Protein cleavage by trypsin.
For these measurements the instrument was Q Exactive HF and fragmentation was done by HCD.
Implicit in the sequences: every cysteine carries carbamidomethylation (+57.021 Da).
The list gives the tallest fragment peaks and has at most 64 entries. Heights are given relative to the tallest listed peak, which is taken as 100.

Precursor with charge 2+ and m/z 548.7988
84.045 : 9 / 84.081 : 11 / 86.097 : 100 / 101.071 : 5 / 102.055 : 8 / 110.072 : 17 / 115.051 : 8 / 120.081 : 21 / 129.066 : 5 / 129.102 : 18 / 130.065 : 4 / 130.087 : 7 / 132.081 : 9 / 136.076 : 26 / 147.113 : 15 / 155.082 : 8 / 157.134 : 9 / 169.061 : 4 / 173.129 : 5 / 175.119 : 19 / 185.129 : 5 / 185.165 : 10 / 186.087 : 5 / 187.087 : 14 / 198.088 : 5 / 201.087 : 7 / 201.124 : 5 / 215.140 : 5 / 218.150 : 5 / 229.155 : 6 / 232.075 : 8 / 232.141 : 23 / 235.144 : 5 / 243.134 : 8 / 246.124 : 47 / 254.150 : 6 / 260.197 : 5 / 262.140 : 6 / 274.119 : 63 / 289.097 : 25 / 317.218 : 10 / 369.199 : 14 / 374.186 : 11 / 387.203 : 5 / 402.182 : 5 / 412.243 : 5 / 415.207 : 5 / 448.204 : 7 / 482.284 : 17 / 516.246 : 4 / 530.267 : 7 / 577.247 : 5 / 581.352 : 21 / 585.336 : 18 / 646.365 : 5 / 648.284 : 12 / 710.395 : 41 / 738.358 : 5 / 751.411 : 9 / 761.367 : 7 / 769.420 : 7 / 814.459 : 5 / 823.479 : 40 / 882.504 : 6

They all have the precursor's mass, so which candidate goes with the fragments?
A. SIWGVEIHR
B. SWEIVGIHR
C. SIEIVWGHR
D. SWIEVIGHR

Option D: SWIEVIGHR. Matched ions (b and y): 4 for A, 7 for B, 3 for C and 10 for D.

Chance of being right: 99%
Marked peaks:
175.119 → y1
369.199 → y3
482.284 → y4
581.352 → y5
710.395 → y6
823.479 → y7
412.243 → y7(2+)
274.119 → b2
387.203 → b3
516.246 → b4
246.124 → a2
215.140 → int IE-28
243.134 → int IE
84.045 → immonium E-18
86.097 → immonium L/I
102.055 → immonium E
110.072 → immonium H
Looks chimeric with: RVTIDPSLLAEGEDK (3+, m/z 548.29): y1 147.113, y2 262.140, y4 448.204, y5 577.247, b5 585.336, y6 648.284, y7 761.367, b7 769.420, b8 882.504